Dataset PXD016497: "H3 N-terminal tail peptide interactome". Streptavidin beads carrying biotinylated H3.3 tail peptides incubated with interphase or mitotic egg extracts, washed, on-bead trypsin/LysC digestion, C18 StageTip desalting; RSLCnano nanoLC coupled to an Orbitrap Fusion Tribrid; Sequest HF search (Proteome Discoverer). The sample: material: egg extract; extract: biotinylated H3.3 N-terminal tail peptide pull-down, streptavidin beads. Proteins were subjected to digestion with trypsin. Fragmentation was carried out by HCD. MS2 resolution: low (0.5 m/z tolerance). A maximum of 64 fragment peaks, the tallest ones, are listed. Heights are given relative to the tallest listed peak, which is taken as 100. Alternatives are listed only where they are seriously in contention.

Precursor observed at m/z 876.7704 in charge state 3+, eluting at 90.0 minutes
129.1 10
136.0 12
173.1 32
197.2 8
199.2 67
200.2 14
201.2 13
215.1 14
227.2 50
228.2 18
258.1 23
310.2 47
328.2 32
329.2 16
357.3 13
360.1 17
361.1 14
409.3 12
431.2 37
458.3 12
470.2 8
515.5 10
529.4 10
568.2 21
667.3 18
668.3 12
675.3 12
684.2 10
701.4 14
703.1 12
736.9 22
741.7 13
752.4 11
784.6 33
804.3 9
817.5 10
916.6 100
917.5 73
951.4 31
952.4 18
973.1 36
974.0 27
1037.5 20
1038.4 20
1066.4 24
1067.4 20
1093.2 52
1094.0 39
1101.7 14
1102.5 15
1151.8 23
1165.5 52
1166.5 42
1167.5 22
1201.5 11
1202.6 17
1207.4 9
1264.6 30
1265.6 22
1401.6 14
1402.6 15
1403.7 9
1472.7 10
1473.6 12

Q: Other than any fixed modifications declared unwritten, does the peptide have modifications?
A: No modification to report.

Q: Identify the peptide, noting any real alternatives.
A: LLTVQELPFDAHVVDFEEDQQR
Confidence: 0.99

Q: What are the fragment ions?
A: 431.2 = y3; 675.3 = y5; 804.3 = y6; 951.4 = y7; 1066.4 = y8; 1165.5 = y9; 1264.6 = y10; 1401.6 = y11; 701.4 = y11(2+); 1472.7 = y12; 736.9 = y12(2+); 916.6 = y15(2+); 973.1 = y16(2+); 1037.5 = y17(2+); 1101.7 = y18(2+); 1201.5 = y20(2+); 227.2 = b2; 328.2 = b3; 310.2 = b3-H2O; 409.3 = b4-H2O; 667.3 = b6-NH3; 199.2 = a2; 952.4 = y7 isotope; 1067.4 = y8 isotope; 1166.5 = y9 isotope; 1265.6 = y10 isotope

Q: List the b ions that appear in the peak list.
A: b2 and b3.

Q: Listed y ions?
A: y3, y5, y6, y7, y8, y9, y10, y11, y12, y15, y16, y17, y18 and y20.

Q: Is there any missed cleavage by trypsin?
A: No, none.